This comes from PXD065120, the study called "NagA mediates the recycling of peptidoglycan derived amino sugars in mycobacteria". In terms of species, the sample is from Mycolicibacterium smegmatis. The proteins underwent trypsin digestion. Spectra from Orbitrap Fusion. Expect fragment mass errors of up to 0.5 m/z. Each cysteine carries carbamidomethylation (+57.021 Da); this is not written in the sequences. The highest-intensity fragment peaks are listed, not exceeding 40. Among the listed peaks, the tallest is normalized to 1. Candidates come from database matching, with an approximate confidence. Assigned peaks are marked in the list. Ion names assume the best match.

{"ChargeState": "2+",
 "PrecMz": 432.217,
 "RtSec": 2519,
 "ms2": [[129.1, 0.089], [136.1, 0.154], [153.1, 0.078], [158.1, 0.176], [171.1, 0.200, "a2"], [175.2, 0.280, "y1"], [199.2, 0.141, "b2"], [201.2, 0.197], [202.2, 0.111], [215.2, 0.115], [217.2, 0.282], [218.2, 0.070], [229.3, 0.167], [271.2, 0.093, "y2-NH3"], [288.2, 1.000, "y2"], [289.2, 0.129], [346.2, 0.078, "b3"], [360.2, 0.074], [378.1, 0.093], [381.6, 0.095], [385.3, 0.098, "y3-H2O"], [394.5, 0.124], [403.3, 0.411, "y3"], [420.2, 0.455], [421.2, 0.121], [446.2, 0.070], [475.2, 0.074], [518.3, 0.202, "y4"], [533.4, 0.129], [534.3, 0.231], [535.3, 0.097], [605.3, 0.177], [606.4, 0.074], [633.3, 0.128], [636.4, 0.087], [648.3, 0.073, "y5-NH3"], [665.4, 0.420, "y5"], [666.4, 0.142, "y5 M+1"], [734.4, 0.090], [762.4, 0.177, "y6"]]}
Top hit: TPFDDIR (confidence 99%)
Modified residues: none; Chemical formula: C38H58N10O13; Intensity explained: 47%; Cleavages seen: 6 of 6; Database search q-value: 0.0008; Protein: Exodeoxyribonuclease III Xth (MSMEI_1617, I7G647); Protein's organism: Mycolicibacterium smegmatis